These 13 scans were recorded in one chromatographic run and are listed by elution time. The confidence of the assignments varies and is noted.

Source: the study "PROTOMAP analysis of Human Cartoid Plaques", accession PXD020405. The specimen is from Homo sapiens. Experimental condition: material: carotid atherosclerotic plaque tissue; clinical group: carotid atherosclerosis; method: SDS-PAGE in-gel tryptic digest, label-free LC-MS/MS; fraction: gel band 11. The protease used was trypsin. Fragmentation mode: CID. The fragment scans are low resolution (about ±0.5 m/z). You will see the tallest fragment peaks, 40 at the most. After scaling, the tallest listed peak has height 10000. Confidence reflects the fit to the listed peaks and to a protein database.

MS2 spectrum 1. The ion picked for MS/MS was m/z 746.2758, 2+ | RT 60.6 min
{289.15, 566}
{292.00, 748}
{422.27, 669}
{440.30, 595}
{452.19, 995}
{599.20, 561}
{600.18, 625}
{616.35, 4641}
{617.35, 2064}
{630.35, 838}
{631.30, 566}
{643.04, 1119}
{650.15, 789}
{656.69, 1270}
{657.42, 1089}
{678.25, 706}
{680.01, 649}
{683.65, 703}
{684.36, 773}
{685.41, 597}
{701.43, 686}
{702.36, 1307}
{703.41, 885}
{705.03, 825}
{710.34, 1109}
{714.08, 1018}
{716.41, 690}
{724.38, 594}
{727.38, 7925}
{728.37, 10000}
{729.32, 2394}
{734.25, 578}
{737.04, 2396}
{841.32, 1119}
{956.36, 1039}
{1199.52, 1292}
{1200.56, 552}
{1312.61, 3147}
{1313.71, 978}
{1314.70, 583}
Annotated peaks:
y2 292.00
y5 650.15
b6 678.25
b7 841.32
b8 956.36
b10 1199.52
b10(2+) 600.18
b11 1312.61
b11(2+) 656.69
parent-18(2+) 737.04
b10 13C 1200.56
b11 13C 1313.71
ID: GM[+15.9949]KDDDYDDQLC[+57.0215] picked at isotope +1
Est. probability: 80%
Measured neutral mass: 1490.537 Da (M+1 peak)

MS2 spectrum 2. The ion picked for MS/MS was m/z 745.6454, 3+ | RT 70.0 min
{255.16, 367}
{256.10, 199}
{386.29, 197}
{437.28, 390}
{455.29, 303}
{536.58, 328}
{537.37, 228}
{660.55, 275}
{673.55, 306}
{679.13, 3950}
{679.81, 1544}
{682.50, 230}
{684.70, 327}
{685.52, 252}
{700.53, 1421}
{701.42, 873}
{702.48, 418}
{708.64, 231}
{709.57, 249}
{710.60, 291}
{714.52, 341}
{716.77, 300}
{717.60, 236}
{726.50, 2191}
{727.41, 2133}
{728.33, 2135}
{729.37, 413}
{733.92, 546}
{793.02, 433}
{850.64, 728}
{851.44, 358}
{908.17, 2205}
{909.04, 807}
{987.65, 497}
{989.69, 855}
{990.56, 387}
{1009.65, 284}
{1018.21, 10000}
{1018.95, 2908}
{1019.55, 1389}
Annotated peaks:
y13(2+) 793.02
y14(2+) 850.64
y15(2+) 908.17
y16(2+) 989.69
y17(2+) 1018.21
y17(3+) 679.13
b13(2+) 726.50
b17(2+) 987.65
ID: SIGYDDTDESHC[+57.0215]AE[+14.0157]HIESR
Est. probability: 10%
Not ruled out: SIGYDDTDESHC[+57.0215]AEHIE[+14.0157]SR - 10%; SIGYDDTDE[+14.0157]SHC[+57.0215]AEHIESR - 10%
The fragments leave the site open.
Measured neutral mass: 2233.914 Da

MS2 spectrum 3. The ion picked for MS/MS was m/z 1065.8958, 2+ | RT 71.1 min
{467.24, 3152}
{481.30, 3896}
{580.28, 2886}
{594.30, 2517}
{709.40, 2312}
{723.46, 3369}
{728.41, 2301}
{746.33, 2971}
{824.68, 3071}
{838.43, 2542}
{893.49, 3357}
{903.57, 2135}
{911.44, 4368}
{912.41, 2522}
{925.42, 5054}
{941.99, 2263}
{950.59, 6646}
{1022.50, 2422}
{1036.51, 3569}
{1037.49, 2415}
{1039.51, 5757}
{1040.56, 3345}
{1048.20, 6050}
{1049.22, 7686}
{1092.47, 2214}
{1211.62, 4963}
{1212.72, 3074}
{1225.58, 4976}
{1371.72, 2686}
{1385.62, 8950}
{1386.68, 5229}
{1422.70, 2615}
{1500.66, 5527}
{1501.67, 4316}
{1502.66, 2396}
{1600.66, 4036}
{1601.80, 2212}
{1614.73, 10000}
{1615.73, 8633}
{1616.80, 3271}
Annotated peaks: none
ID: unassigned
Measured neutral mass: 2129.777 Da

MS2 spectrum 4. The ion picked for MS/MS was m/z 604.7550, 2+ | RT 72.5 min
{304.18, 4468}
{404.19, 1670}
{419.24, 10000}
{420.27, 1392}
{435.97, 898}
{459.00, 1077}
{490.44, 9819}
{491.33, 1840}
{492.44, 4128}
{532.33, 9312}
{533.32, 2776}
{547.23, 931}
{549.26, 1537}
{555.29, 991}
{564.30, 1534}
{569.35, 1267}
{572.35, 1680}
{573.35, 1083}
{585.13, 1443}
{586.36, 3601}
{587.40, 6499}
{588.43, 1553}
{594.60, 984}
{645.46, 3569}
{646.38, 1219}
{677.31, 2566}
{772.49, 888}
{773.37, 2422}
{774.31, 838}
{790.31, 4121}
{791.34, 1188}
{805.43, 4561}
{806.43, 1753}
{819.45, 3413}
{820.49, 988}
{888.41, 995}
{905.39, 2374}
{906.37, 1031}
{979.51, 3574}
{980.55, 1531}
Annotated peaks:
y2 304.18
y3 419.24
y4 532.33
y5 645.46
y6 805.43
y7 979.51
y7(2+) 490.44
b3 404.19
b4 564.30
b5 677.31
b6 790.31
b7 905.39
b6-17 773.37
b7-17 888.41
b4-17 or y8(2+) 547.23
y3 13C 420.27
y4 13C 533.32
y5 13C 646.38
b6-17 13C 774.31
b6 13C 791.34
y6 13C 806.43
b7 13C 906.37
y7 13C 980.55
ID: DNC[+71.0371]C[+57.0215]ILDER
Est. probability: 90%
Molecular formula: C46H77N15O19S2; Mass error: -0.6 ppm; Share of listed intensity explained: 68%; Measured neutral mass: 1207.495 Da

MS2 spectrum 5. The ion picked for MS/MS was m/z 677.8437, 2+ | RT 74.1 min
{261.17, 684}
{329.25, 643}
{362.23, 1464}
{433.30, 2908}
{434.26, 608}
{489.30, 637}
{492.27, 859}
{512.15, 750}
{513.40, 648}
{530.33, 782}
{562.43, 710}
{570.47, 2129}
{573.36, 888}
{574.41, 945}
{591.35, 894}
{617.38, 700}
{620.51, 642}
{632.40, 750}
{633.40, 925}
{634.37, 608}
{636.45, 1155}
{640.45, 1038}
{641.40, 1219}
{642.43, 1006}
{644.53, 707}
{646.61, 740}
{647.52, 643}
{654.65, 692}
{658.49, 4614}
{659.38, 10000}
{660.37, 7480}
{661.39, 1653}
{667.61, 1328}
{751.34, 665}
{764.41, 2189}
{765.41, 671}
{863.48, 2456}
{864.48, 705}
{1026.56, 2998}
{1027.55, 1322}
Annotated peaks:
y4 489.30
y5 636.45
y7 863.48
y8 1026.56
y9(2+) 570.47
b3 329.25
b4 492.27
y7 13C 864.48
y8 13C 1027.55
ID: NTLYLNM[+15.9949]NSLR
Est. probability: 60%
Not ruled out: NTVYLQM[+15.9949]NSLR - 10%; NSLYLQM[+15.9949]NSLR - 5%
More than one peptide fits the precursor and some of the fragments.
Measured neutral mass: 1353.673 Da

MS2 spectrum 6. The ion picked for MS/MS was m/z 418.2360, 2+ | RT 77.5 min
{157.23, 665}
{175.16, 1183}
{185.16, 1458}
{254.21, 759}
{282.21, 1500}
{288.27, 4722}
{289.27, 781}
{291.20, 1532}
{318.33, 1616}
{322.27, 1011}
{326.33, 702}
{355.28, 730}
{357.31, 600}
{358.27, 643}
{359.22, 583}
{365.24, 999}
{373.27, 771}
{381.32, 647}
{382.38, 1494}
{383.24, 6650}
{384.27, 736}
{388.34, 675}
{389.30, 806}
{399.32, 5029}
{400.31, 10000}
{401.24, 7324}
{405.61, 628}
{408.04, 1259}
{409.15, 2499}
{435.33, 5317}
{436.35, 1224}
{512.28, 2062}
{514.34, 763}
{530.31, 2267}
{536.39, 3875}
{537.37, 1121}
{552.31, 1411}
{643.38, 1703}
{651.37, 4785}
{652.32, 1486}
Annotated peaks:
y1 175.16
y2 288.27
y3 435.33
y4 536.39
y5(2+) 318.33
y1-18 157.23
b3-18 282.21
b4-18 383.24
b5-18 530.31
b6-18 643.38
a4 373.27
parent-18(2+) 409.15
y3 13C 436.35
y4 13C 537.37
ID: EAVTFLR
Est. probability: 90%
Molecular formula: C38H62N10O11; Mass error: -3.0 ppm; Share of listed intensity explained: 42%; Measured neutral mass: 834.457 Da

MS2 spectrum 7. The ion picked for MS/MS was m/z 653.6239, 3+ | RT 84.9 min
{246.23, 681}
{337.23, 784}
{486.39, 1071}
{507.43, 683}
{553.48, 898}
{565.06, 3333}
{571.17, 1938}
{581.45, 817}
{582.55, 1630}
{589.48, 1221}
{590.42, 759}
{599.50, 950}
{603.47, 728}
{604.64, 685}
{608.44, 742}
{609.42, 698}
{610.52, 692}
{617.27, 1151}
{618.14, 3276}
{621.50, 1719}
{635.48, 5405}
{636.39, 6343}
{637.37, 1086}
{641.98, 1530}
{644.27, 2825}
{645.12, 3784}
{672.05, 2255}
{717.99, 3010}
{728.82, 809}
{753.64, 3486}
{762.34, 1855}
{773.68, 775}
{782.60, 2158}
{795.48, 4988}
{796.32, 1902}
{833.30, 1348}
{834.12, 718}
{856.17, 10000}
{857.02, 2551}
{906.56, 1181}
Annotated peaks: none
ID: no reliable match
Measured neutral mass: 1957.850 Da

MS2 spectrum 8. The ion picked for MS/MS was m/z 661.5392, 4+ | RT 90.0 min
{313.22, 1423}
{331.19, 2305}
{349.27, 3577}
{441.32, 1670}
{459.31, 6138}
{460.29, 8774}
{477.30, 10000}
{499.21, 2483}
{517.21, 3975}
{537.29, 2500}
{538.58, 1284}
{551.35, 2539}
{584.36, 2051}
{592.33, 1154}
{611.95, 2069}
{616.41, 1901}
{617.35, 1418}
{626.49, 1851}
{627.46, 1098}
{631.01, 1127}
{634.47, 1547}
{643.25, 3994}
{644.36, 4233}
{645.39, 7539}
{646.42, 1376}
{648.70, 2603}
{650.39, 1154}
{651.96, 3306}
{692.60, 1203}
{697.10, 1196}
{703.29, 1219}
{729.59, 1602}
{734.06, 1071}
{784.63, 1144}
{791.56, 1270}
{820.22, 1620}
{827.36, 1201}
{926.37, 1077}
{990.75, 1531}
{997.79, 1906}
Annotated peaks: none
ID: no peptide assigned
Measured neutral mass: 2642.128 Da

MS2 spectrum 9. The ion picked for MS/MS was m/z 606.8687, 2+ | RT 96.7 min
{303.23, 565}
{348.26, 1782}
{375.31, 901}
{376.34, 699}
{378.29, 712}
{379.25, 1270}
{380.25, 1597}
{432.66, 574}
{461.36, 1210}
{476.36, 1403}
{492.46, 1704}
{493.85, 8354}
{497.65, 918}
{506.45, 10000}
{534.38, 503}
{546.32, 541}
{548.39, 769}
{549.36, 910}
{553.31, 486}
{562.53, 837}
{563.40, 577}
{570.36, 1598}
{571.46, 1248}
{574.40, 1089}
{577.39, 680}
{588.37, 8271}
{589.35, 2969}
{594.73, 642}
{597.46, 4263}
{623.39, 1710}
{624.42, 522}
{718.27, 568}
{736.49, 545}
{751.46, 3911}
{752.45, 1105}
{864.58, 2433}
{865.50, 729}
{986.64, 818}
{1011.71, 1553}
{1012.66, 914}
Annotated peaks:
y3 375.31
y4 476.36
y5 623.39
y6 751.46
b4 461.36
b6 736.49
y5-18(2+) 303.23
y8-18(2+) 492.46
parent-18(2+) 597.46
y5 13C 624.42
y6 13C 752.45
ID: IPLHKFTSIR picked at isotope +1
Est. probability: 95%
Molecular formula: C57H94N16O13; Share of listed intensity explained: 25%; Measured neutral mass: 1211.723 Da (M+1 peak)

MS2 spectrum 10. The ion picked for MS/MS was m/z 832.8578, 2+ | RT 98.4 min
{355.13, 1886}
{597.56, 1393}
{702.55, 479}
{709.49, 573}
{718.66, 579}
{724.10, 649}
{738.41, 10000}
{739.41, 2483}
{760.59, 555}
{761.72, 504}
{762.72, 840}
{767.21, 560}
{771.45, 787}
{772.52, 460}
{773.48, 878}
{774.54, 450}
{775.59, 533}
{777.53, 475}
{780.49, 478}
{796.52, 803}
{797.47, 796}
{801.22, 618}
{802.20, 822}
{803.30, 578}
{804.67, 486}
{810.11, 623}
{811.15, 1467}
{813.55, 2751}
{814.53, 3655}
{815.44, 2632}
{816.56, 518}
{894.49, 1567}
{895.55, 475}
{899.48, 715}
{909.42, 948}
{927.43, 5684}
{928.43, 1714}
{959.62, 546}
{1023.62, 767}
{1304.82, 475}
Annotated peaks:
y5 738.41
y7 894.49
y8 1023.62
y11(2+) 724.10
b6 771.45
b8 927.43
b8-18 909.42
a8 899.48
y5 13C 739.41
b6 13C 772.52
y7 13C 895.55
b8 13C 928.43
ID: AFYMEEGVPYC[+71.0371]ER
Est. probability: 35%
Measured neutral mass: 1663.701 Da

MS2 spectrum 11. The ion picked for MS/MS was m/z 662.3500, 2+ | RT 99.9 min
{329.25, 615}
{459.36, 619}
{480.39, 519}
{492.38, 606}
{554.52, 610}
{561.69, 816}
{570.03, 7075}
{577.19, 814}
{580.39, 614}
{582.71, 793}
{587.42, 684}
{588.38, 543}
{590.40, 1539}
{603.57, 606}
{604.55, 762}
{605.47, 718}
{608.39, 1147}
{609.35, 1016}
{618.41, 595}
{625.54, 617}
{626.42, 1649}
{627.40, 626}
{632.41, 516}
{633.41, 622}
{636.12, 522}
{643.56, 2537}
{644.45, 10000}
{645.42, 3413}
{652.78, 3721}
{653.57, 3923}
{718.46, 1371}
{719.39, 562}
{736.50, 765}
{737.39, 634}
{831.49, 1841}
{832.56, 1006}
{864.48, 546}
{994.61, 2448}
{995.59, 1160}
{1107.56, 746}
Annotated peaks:
y5 590.40
y6 718.46
y7 831.49
y8 994.61
y9 1107.56
y9(2+) 554.52
b3 329.25
b4 492.38
b5-18 587.42
parent-18(2+) 652.78
y6 13C 719.39
y7 13C 832.56
y8 13C 995.59
ID: NTLYLQTNSLR picked at isotope +1
Est. probability: 60%
Measured neutral mass: 1322.685 Da (M+1 peak)

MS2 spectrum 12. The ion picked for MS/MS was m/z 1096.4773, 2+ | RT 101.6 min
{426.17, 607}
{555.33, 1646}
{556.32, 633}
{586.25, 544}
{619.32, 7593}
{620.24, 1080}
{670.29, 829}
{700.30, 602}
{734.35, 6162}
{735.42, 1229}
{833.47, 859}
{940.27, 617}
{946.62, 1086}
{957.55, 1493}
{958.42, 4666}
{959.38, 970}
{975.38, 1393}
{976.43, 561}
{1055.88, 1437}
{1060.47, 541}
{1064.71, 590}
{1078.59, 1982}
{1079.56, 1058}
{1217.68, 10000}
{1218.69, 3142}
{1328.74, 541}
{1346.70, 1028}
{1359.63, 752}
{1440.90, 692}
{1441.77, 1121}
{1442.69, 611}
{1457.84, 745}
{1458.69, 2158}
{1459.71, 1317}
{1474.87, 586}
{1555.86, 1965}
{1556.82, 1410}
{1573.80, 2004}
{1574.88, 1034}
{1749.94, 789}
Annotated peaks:
y5 619.32
y6 734.35
y7 833.47
y8 946.62
y10 1217.68
y11 1346.70
y12 1474.87
y14 1749.94
b7 975.38
b10 1359.63
b11 1458.69
b12 1573.80
y11-18 1328.74
y12-17 1457.84
b3-17 426.17
b4-17 586.25
b5-18 700.30
b7-18 957.55
b7-17 958.42
b11-17 1441.77
y5 13C 620.24
y6 13C 735.42
b7-17 13C 959.38
b7 13C 976.43
y10 13C 1218.69
b11-17 13C 1442.69
b11 13C 1459.71
b12 13C 1574.88
ID: QWQC[+57.0215]DQEPC[+71.0371]LVDPDM[+15.9949]IK
Est. probability: 70%
Measured neutral mass: 2190.940 Da

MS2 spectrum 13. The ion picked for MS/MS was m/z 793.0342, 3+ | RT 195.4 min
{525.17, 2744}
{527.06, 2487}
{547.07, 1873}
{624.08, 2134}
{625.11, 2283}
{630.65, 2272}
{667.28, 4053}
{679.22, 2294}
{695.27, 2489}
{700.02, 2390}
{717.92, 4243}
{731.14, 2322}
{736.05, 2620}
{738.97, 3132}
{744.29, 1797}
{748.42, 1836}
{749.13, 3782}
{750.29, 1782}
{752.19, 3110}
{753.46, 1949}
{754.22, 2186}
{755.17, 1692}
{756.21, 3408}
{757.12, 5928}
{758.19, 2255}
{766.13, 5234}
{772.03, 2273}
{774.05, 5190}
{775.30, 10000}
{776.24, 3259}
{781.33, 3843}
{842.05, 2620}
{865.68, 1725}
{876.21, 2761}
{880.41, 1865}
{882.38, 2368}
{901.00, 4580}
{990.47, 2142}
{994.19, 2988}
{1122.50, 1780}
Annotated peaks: none
ID: not identified
Measured neutral mass: 2376.081 Da